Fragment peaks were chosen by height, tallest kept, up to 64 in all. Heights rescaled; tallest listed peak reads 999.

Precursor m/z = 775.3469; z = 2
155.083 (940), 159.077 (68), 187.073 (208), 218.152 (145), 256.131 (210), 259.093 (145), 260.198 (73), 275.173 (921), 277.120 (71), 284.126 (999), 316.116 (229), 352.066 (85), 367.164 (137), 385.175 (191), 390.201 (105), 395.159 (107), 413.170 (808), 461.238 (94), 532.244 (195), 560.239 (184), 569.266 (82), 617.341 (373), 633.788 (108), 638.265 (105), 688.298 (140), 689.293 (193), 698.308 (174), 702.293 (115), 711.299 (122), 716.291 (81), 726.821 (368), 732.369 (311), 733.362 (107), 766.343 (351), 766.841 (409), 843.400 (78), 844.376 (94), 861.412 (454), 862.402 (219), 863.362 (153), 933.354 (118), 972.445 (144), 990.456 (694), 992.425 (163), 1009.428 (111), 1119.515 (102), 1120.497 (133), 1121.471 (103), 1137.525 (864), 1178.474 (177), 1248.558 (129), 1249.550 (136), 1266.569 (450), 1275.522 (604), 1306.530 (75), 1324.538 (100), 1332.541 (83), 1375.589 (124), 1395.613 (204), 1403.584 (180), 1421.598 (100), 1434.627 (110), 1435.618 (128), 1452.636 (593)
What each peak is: 218.152 y2+, 275.173 y3+, 390.201 y4+, 461.238 y5+, 617.341 y6+, 732.369 y7+, 861.412 y8+, 990.456 y9+, 1137.525 y10+, 569.266 y10++, 1266.569 y11+, 633.788 y11++, 1395.613 y12+, 698.308 y12++, 1452.636 y13+, 726.821 y13++, 155.083 b2+, 284.126 b3+, 413.170 b4+, 560.239 b5+, 933.354 b8+, 1275.522 b11+, 638.265 b11++, 1332.541 b12+, 1403.584 b13+, 702.293 b13++, 843.400 y8-H2O+, 972.445 y9-H2O+, 1119.515 y10-H2O+, 1120.497 y10-NH3+, 1248.558 y11-H2O+, 1249.550 y11-NH3+, 1434.627 y13-H2O+, 1435.618 y13-NH3+, 395.159 b4-H2O+, 256.131 a3+, 385.175 a4+, 532.244 a5+, 1375.589 a13+, 766.343 precursor-H2O++, 766.841 precursor-NH3++, 159.077 internal GE-CO, 187.073 internal GE, 259.093 internal EE, 277.120 internal EF, 316.116 internal GEE
Rank 1: PGEEFEEDRADGAK
Match probability: 99%
Elemental formula: C64H96N18O27; Precursor mass error: +6.5 ppm; Matched intensity: 86%; Bonds covered: 13 of 13; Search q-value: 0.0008; Observed mass: 1548.679 Da; Residues the ladder does not order: none

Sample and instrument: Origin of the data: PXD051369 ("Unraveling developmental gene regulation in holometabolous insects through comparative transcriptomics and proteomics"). The sample was obtained from Bombyx mori. Proteins were digested with trypsin. MS2 spectra: HCD, acquired on Orbitrap Exploris 480.